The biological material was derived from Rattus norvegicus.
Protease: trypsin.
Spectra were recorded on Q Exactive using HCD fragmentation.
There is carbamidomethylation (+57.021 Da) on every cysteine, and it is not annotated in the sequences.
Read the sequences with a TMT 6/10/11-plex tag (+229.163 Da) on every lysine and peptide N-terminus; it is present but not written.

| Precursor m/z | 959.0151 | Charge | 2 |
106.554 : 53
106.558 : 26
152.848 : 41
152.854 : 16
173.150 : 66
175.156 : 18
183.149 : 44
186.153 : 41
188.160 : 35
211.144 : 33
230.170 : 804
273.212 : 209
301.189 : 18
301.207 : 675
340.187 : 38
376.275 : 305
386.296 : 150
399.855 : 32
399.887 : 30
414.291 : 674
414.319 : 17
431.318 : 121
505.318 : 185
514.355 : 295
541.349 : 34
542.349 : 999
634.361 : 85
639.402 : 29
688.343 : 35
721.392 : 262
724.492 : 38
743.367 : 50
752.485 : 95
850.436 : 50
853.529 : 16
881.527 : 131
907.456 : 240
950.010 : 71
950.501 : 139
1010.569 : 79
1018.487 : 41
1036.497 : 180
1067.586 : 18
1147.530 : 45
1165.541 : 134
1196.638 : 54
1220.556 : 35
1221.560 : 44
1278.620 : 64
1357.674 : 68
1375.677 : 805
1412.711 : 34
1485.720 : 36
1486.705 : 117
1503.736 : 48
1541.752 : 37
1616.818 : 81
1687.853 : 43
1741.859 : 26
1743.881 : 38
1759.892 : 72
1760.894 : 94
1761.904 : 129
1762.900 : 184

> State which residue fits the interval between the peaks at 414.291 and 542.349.
gap=128.058; residue=glutamine (Q); residue mass=128.059

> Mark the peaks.
183.15 (int PL-CO), 211.14 (int PL), 230.17 (cleaved tag), 273.21 (a1), 301.21 (b1), 340.19 (int PLE), 376.28 (y1), 386.30 (a2), 414.29 (b2), 505.32 (y2), 514.36 (a3), 542.35 (b3), 634.36 (y3), 639.40 (b4), 688.34 (y10^2), 721.39 (y4), 724.49 (a5), 743.37 (y11-H2O^2), 752.49 (b5), 850.44 (y5), 853.53 (a6), 881.53 (b6), 907.46 (y6), 950.01 (precursor-H2O^2), 950.50 (precursor-NH3^2), 1010.57 (b7), 1018.49 (y7-H2O), 1036.50 (y7), 1067.59 (b8), 1147.53 (y8-H2O), 1165.54 (y8), 1196.64 (b9), 1278.62 (y9), 1357.67 (y10-H2O), 1375.68 (y10), 1412.71 (b11), 1485.72 (y11-H2O), 1486.71 (y11-NH3), 1503.74 (y11), 1541.75 (b12), 1616.82 (y12)

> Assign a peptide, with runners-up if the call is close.
1. ALQPLEEGESEEK (almost certain)

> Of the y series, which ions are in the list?
y1, y2, y3, y4, y5, y6, y7, y8, y9, y10, y11 and y12.

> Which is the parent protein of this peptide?
Major vault protein (Mvp, Q62667), residues 336 to 348.

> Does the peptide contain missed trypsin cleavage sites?
None.